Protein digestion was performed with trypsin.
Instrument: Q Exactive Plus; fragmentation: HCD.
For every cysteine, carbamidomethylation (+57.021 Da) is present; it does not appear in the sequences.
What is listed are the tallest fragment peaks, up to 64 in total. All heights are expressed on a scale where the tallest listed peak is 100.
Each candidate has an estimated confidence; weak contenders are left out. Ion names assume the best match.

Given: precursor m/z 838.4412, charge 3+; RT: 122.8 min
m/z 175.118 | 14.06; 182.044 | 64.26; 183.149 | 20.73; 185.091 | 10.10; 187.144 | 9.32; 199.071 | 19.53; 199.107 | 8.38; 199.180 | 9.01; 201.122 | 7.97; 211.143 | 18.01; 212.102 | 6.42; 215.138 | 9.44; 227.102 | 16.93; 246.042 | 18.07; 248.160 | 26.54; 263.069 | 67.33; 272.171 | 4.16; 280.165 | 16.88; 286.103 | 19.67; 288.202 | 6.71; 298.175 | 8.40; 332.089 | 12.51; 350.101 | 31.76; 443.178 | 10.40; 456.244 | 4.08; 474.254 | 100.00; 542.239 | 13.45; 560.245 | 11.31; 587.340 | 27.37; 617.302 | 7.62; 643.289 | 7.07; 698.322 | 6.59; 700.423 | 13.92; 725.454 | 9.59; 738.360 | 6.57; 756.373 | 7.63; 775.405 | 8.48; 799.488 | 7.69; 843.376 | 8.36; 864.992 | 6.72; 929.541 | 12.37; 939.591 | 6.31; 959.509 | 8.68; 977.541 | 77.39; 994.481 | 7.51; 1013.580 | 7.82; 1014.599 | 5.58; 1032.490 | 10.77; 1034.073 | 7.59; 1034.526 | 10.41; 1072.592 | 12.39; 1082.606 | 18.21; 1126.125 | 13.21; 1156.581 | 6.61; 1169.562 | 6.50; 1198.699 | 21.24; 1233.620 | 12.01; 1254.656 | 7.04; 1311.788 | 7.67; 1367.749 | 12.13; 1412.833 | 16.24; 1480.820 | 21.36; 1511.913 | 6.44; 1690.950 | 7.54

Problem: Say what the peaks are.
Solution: 248.160: y2 | 474.254: y4 | 587.340: y5 | 700.423: y6 | 799.488: y7 | 1013.580: y9 | 1198.699: y11 | 1311.788: y12 | 1412.833: y13 | 1511.913: y14 | 977.541: y18^2 | 1034.073: y19^2 | 1082.606: y20^2 | 1126.125: y21^2 | 263.069: b2 | 350.101: b3 | 456.244: y4-H2O | 199.071: b2-CH4SO | 286.103: b3-CH4SO | 332.089: b3-H2O | 183.149: internal PL-CO | 185.091: internal SP | 187.144: internal TL-CO | 199.107: internal PE-CO | 201.122: internal VT | 211.143: internal PL | 215.138: internal TL | 227.102: internal PE | 280.165: internal SPL-H2O | 298.175: internal SPL | 443.178: internal PESE | 643.289: internal PESEVT

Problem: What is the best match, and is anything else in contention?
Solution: DM[Oxidation]SPLPESEVTLGKDVVILPETK (confidence 0.99)

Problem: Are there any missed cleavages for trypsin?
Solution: The number of missed sites is 1: after K14.

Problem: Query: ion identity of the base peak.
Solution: m/z 474.254 represents y4, namely the last 4 residues (PETK), charge 1+.

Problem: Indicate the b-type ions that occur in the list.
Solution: b2 and b3.

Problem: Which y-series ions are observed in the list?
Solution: y2, y4, y5, y6, y7, y9, y11, y12, y13, y14, y18, y19, y20 and y21.